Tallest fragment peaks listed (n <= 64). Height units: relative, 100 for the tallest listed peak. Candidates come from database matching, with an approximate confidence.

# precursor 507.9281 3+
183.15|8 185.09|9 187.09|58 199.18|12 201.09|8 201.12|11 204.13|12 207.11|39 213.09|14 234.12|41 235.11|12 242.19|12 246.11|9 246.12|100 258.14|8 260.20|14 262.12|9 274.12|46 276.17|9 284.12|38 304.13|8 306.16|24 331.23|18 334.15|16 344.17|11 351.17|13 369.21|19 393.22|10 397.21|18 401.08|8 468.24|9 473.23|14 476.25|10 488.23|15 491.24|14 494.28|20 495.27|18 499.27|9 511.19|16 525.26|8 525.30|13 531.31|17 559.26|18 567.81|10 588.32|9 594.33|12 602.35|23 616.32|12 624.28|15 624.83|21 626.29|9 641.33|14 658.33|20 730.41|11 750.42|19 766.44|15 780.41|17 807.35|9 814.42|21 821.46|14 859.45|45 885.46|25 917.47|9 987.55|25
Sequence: SWNFKEQAAEALK
Match probability: 99%
Modified residues: none
Theoretical neutral mass: 1520.7623 Da
Cleavages seen: 9 of 12
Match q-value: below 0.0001
Protein match: Acetyl-coenzyme A carboxylase carboxyl transferase subunit alpha (accA, Q8KG09)
Residues: 252-264
Neutral mass: 1520.762 Da
Order not fixed by the main ion series: S1-W2, A9-E10, L12-K13
Peak assignments: 246.12 a2+ | 260.20 y2+ | 274.12 b2+ | 331.23 y3+ | 494.28 y9++ | 531.31 y5+ | 567.81 y10++ | 602.35 y6+ | 616.32 y11-NH3++ | 624.83 y11++ | 730.41 y7+ | 859.45 y8+ | 987.55 y9+
Likely interfering peptide: KLPADIAGVVAHGM(+15.99)K (3+), giving 242.19 b2+ | 351.17 y3+ | 488.23 y4+ | 525.30 b5+ | 559.26 y5+ | 658.33 y6+ | 766.44 b8+ | 814.42 y8+ | 885.46 y9+

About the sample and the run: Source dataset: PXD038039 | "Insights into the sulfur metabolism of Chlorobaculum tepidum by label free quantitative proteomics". The sample comes from Chlorobaculum tepidum TLS. Sample conditions: material: whole cell lysate; time: 40 hours post incubation. Proteolysis was carried out with trypsin. Which fragmentation method? HCD.